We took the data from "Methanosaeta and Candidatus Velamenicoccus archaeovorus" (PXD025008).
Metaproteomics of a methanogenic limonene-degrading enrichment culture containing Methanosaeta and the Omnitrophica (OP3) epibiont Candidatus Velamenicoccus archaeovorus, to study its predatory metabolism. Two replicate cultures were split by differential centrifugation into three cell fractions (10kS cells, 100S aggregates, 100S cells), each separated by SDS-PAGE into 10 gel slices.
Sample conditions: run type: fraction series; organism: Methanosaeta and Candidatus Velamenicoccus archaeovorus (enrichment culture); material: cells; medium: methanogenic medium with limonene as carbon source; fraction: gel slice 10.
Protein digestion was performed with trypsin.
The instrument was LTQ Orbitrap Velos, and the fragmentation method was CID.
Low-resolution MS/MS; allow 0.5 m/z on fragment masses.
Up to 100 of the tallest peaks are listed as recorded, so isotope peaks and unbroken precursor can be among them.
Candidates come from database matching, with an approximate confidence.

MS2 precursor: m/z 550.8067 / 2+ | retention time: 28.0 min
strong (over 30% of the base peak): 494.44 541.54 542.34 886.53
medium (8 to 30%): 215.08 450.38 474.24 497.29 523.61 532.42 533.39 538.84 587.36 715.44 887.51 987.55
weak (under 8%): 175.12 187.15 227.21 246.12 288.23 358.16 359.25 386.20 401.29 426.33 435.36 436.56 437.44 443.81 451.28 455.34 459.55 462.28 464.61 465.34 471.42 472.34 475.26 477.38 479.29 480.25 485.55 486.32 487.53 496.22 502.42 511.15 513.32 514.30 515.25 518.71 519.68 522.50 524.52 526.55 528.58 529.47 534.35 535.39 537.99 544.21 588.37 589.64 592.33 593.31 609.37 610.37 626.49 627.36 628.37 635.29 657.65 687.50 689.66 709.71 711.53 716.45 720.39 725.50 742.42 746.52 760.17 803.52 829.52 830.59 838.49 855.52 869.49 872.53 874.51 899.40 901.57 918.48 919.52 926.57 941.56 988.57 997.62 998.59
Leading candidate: ITGNQIDIAR [confident]
Elemental formula: C46H81N15O16 | Theoretical neutral mass: 1099.5986 Da | Explained intensity: 58% | Bond coverage: 9 of 9 | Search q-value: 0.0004 | Measured neutral mass: 1099.599 Da
Annotated peaks: 175.12 -> y1 | 246.12 -> y2 | 359.25 -> y3 | 474.24 -> y4 | 587.36 -> y5 | 715.44 -> y6 | 829.52 -> y7 | 886.53 -> y8 | 987.55 -> y9 | 494.44 -> y9^2 | 215.08 -> b2 | 386.20 -> b4 | 514.30 -> b5 | 627.36 -> b6 | 742.42 -> b7 | 855.52 -> b8 | 926.57 -> b9 | 869.49 -> y8-NH3 | 496.22 -> b5-H2O | 497.29 -> b5-NH3 | 609.37 -> b6-H2O | 610.37 -> b6-NH3 | 838.49 -> b8-NH3 | 187.15 -> a2 | 541.54 -> prec-H2O^2 | 475.26 -> y4 iso1 | 515.25 -> b5 iso1 | 588.37 -> y5 iso1 | 716.45 -> y6 iso1 | 830.59 -> y7 iso1 | 887.51 -> y8 iso1 | 988.57 -> y9 iso1